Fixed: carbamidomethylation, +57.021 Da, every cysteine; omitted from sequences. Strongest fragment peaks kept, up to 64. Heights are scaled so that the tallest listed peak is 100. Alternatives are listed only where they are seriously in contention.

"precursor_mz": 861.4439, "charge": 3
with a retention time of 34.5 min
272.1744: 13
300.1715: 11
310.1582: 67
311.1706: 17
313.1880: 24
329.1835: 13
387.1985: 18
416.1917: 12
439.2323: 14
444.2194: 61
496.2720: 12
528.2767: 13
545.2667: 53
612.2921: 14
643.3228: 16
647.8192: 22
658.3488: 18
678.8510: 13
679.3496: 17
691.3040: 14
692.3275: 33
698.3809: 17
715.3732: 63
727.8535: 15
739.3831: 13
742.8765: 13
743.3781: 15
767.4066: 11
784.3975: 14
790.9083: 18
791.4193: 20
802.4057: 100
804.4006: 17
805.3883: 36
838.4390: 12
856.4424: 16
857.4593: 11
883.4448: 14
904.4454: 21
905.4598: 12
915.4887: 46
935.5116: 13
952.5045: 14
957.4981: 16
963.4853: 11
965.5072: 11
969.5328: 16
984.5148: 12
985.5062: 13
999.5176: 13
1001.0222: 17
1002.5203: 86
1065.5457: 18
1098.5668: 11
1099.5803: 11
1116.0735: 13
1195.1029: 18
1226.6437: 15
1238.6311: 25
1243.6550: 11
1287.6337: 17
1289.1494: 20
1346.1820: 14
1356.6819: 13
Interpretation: ALGASQGLSALEQK(bio)SLSGLTGPDR (confidence 0.90)
Modified residues: biotinylation on K14; Molecular formula: C109H184N32O38S; From protein: Uncharacterized protein (BHS09_11790, A0A4Y6BMN2); Stretches of unproven order: A1-A4, S5-Q6, S9-A10, P22-R24
Assigned peaks:
313.1880  b4
329.1835  int. LGAS
387.1985  y3
444.2194  y4
528.2767  b6
545.2667  y5
658.3488  y6
678.8510  y11 2+
679.3496  y11 2+ M+1
698.3809  b8
715.3732  y7
742.8765  y12 2+
743.3781  y12 2+ M+1
767.4066  b9-H2O
784.3975  y8-H2O
790.9083  b14 2+
802.4057  y8
838.4390  b10-H2O
856.4424  b10
915.4887  y9
952.5045  b11-NH3
969.5328  b11
984.5148  y10-H2O
999.5176  y17 2+
1002.5203  y10
1098.5668  b12
1226.6437  b13
1356.6819  y11

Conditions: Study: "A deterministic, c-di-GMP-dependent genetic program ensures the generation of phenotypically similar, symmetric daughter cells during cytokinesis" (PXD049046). The sample derives from Myxococcus xanthus. Sample conditions: material: cells; treatment: biotin 100 µM and cephalexin 35 µg/ml; time: 4 h; medium: 1% CTT liquid medium; extract: streptavidin enrichment of biotinylated proteins, on-bead tryptic digest. Digestion: trypsin. The fragmentation method was HCD, and the measurements were made on Orbitrap Exploris 480.